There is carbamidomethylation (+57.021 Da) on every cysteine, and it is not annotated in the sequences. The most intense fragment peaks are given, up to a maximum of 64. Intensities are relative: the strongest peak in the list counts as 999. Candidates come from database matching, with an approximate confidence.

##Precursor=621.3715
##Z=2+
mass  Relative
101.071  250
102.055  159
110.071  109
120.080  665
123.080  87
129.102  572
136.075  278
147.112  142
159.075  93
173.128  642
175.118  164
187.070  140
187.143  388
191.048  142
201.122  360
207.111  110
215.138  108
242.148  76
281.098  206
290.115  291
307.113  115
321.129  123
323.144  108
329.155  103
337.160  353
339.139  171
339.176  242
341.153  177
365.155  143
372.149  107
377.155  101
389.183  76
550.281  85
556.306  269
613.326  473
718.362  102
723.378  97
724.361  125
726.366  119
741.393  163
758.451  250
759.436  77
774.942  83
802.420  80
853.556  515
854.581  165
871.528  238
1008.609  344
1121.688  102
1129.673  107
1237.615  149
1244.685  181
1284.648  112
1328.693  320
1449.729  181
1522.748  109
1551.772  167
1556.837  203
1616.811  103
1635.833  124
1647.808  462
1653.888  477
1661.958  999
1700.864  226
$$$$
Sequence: none found
Observed mass: 1240.728 Da

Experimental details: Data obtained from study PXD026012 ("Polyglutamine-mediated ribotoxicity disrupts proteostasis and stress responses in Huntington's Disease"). Species listed for the study: Homo sapiens and Mus musculus. Sample details: method: HCD, Orbitrap MS/MS peak list (MaxQuant). The digest was prepared with trypsin. Peaks come from MaxQuant's processed lists, in which most multiply charged fragments are given as 1+.